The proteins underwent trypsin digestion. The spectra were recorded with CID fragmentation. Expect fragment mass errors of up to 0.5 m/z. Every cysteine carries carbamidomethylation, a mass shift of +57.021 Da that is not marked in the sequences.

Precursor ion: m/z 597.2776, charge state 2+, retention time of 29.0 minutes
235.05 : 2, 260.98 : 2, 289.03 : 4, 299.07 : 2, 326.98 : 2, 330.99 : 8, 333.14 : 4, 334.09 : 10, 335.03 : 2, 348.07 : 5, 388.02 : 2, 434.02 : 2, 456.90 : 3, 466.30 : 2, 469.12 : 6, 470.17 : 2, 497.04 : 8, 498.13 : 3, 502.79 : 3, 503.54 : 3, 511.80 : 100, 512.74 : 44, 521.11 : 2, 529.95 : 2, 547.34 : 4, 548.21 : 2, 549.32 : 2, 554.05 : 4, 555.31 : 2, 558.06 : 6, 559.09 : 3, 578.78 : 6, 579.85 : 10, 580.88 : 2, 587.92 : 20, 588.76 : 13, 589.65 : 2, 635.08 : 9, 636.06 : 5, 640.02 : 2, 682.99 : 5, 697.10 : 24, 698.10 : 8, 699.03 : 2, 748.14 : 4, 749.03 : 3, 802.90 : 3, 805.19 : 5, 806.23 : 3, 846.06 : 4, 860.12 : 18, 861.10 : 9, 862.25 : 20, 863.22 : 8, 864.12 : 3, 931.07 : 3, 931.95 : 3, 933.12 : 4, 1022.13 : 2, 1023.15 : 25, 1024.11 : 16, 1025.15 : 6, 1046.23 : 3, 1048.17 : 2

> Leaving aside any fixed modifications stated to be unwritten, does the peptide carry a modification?
No reportable modification.

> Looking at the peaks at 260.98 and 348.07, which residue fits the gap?
A gap of 87.09 fits serine (S), residue mass 87.03.

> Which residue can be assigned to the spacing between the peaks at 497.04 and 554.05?
Gap of 57.01 observed, consistent with residue mass 57.02 for glycine (G).

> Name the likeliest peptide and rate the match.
{"AVYYGEYSNK": 0.99}

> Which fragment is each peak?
{"y2": 260.98, "y3-NH3": 330.99, "b3": 334.09, "y3": 348.07, "a4": 469.12, "b4": 497.04, "b4 13C": 498.13, "y8++": 511.80, "b5": 554.05, "prec-H2O++": 587.92, "y5": 640.02, "b6": 682.99, "y6": 697.10, "y6 13C": 698.10, "b7": 846.06, "y7": 860.12, "y7 13C": 861.10, "b8": 933.12, "y8": 1023.15, "y8 13C": 1024.11}

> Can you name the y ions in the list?
y2, y3, y5, y6, y7 and y8.

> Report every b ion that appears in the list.
b3, b4, b5, b6, b7 and b8.

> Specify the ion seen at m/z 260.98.
m/z 260.98 is assigned as y2, that is, the last 2 residues (NK), charge 1+.

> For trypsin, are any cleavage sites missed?
There are none.